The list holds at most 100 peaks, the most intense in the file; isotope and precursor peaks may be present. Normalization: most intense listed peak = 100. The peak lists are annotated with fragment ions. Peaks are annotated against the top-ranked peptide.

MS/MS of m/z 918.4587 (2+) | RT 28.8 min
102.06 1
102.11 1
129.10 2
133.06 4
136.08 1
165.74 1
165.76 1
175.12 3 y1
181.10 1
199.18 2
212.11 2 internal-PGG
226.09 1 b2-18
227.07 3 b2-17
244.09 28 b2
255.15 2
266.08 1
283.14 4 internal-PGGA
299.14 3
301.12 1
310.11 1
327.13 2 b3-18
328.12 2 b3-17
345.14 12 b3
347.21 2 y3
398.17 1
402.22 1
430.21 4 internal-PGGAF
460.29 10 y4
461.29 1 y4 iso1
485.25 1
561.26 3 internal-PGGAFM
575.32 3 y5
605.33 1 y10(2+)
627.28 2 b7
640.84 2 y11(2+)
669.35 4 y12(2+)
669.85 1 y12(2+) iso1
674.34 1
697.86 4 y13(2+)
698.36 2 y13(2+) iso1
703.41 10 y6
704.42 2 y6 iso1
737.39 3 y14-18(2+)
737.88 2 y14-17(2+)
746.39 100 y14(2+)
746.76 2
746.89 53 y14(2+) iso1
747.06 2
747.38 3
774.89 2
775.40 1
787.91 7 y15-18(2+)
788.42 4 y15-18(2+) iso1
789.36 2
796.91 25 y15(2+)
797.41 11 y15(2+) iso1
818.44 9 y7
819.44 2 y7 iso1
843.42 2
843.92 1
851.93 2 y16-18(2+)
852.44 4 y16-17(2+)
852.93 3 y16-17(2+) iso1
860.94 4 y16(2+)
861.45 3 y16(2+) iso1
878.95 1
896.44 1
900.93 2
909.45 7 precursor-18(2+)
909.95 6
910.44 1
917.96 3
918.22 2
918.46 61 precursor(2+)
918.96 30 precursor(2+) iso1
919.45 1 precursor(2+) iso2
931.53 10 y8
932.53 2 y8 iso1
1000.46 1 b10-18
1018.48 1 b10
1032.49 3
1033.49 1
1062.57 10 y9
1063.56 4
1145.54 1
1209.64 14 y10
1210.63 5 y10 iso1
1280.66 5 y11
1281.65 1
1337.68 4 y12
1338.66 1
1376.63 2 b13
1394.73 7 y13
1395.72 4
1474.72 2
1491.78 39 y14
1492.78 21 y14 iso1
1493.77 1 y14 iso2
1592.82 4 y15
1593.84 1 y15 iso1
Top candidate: DQTPGGAFMLDKDLATR
P(correct): 99%
Chemical formula: C78H126N22O27S | Theoretical neutral mass: 1834.8883 Da | Precursor error: +7.9 ppm | Cleavages seen: 15 of 16 | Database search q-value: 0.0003 | Precursor neutral mass: 1834.903 Da | Peptide ends: one end was not made by the enzyme | Order not shown by the fragments: A15-T16

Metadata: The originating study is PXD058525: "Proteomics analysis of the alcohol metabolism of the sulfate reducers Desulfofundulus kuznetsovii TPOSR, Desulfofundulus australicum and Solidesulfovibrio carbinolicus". Sample details: material: cells; genotype: wild type; treatment: electron donor: ethanol; dose: 20 mM; medium: sulfate basal medium with cobalt and vitamin B12; time: mid-exponential phase. Digest: trypsin. Recorded with HCD fragmentation (instrument: Orbitrap Exploris 480).